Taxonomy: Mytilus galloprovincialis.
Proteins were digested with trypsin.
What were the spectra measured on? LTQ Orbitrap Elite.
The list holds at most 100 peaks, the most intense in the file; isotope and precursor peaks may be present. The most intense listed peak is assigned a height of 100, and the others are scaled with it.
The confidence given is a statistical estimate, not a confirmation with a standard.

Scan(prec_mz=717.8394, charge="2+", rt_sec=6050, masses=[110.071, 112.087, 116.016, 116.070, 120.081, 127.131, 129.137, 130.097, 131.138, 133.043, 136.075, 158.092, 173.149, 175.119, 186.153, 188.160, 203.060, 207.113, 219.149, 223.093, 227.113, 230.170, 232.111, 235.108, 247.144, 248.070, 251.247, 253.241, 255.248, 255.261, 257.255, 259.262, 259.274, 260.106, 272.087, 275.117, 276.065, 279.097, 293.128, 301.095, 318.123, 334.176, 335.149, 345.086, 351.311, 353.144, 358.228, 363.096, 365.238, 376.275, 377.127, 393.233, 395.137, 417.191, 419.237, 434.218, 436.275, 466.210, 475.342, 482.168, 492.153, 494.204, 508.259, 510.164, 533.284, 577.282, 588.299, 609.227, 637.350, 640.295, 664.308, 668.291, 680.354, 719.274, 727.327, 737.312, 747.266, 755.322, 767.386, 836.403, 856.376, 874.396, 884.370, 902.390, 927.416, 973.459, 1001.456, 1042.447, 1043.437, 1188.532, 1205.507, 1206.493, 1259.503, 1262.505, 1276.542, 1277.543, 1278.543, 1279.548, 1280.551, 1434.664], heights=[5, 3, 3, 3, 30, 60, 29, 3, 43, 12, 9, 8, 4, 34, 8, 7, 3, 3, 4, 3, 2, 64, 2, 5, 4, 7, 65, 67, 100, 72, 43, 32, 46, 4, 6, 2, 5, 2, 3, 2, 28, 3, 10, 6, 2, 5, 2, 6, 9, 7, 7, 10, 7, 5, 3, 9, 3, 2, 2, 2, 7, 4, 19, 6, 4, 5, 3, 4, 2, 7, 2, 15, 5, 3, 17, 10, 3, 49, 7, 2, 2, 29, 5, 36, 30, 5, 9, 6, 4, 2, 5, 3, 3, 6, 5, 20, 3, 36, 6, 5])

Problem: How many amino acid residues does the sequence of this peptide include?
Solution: Its length is 9 residues.

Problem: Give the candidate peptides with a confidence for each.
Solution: {"(tmt)-YDC(cam)SFVVC(cam)R": "99%"}

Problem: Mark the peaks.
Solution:
mz,ion
112.087,imm(R-NH3)
120.081,imm(F)
127.131,reporter ion
129.137,reporter ion
131.138,reporter ion
133.043,imm(C(cam))
136.075,imm(Y)
158.092,y1-NH3
175.119,y1
230.170,cleaved tag
318.123,y2-NH3
334.176,int. SFV
335.149,y2
345.086,int. DC(cam)S-H2O
363.096,int. DC(cam)S
365.238,a1
377.127,int. C(cam)SF-H2O
393.233,b1
395.137,int. C(cam)SF
417.191,y3-NH3
434.218,y3
494.204,int. C(cam)SFV
508.259,b2
510.164,int. DC(cam)SF
533.284,y4
640.295,a3
668.291,b3
680.354,y5
727.327,a4
737.312,b4-H2O
755.322,b4
767.386,y6
874.396,a5
902.390,b5
927.416,y7
973.459,a6
1001.456,b6
1042.447,y8
1434.664,precursor